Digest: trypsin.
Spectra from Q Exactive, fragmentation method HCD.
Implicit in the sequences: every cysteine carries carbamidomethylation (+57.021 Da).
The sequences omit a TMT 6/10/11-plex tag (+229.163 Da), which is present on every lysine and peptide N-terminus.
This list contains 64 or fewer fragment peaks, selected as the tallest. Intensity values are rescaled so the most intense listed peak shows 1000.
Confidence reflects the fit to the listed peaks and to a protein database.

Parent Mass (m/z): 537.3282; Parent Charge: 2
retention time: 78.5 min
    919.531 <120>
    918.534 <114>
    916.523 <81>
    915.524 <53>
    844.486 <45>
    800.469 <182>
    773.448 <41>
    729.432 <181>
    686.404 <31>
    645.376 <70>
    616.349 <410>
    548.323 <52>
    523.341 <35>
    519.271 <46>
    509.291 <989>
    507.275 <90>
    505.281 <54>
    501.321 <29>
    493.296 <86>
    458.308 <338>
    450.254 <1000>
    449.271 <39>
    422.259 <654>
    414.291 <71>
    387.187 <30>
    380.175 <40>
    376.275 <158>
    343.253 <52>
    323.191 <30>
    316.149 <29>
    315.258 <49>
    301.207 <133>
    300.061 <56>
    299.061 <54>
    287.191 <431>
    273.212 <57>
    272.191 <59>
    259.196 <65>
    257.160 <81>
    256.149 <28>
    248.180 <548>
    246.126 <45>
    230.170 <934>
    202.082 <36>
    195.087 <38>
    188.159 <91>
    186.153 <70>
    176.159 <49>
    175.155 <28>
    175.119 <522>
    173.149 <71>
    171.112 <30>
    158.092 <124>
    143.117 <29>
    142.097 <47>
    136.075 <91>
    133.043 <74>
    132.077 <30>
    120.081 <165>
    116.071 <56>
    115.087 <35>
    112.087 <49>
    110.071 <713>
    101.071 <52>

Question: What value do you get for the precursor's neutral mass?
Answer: 1072.642 Da, the result of (m/z minus 1.00728) times 2.

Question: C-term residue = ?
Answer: Arginine, R.

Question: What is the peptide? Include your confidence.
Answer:
  AISDLAVR | 99%

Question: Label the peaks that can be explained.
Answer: [(112.087, "Imm-R-17"), (158.092, "y1-17"), (175.119, "y1"), (230.170, "tag ion"), (257.160, "y2-17"), (273.212, "a1"), (301.207, "b1"), (316.149, "int ISD"), (387.187, "int SDLA"), (414.291, "b2"), (458.308, "y4"), (501.321, "b3"), (616.349, "b4"), (729.432, "b5"), (773.448, "y7"), (800.469, "b6")]

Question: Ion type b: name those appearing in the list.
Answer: b1, b2, b3, b4, b5 and b6.